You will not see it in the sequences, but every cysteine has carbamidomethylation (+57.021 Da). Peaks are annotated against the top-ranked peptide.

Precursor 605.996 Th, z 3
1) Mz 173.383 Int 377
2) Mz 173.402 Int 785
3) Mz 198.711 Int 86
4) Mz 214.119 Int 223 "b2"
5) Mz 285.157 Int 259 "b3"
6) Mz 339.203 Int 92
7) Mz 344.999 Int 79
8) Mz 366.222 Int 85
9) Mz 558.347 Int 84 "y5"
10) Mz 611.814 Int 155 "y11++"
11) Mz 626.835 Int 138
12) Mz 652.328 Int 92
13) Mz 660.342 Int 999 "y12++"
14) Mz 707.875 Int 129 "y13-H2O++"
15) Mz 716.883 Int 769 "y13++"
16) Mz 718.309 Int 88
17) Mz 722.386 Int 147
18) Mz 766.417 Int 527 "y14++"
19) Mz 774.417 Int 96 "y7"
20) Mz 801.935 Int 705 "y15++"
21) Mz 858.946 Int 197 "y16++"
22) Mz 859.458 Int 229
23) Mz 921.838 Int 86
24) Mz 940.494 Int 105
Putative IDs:
1) VNAVLPGYIDTDLGGRR, probability 0.99
Modified residues: none | Elemental formula: C79H130N24O25 | Calculated mass: 1814.9639 Da | Explained intensity: 63% | Backbone bonds with an ion: 8 of 16 | Source protein: 3-oxoacyl-[acyl-carrier-protein] reductase FabG (fabG2, A0A0D8FW55) | Protein's organism: Ferrimicrobium acidiphilum | Neutral mass: 1814.966 Da

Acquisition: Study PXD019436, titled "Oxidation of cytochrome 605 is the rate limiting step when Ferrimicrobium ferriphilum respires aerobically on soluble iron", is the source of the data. Taxonomy: Ferrimicrobium acidiphilum DSM 19497. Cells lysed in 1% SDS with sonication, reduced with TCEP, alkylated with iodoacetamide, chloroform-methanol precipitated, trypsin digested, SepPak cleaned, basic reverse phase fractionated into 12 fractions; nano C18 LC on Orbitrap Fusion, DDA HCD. Experimental condition: run type: fraction series; strain: DSM 19497; material: cells; fraction: basic reverse phase fraction 11. Proteolysis was carried out with trypsin. Instrument used: Orbitrap Fusion. Fragmentation used: HCD.